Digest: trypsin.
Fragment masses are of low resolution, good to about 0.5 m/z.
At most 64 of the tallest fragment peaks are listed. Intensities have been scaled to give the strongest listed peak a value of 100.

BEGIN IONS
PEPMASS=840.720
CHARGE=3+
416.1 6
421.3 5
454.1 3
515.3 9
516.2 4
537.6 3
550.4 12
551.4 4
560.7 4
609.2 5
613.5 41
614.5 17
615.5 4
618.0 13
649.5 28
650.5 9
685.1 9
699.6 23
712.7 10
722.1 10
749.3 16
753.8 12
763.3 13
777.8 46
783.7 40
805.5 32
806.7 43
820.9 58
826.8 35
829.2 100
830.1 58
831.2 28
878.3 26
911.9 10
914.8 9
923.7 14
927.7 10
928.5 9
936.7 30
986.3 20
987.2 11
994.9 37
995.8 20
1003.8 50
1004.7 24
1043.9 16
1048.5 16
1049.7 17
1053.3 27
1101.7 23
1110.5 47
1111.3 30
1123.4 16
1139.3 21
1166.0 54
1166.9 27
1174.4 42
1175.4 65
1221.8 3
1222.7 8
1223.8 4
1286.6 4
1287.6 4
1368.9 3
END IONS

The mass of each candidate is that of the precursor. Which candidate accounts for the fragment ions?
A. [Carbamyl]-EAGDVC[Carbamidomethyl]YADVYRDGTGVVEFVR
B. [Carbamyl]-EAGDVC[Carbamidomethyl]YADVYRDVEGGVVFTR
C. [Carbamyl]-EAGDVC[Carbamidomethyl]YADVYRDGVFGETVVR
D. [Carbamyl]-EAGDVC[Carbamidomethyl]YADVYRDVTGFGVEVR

[Carbamyl]-EAGDVC[Carbamidomethyl]YADVYRDGTGVVEFVR, listed as A. For the b and y ions, the match counts are 22 for A, 17 for B, 16 for C and 17 for D.

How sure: 0.85
Marked peaks: 421.3 y3; 550.4 y4; 649.5 y5; 805.5 y7; 454.1 y8^2+; 618.0 y11^2+; 699.6 y12^2+; 749.3 y13^2+; 806.7 y14^2+; 923.7 y16^2+; 1003.8 y17^2+; 1053.3 y18^2+; 1110.5 y19^2+; 1139.3 y20^2+; 1174.4 y21^2+; 783.7 y21^3+; 416.1 b4; 515.3 b5; 1123.4 b10; 1286.6 b11; 722.1 b12^2+; 936.7 b17^2+; 986.3 b18^2+; 1101.7 y19-H2O^2+; 927.7 b17-H2O^2+; 516.2 b5 M+1; 551.4 y4 M+1; 650.5 y5 M+1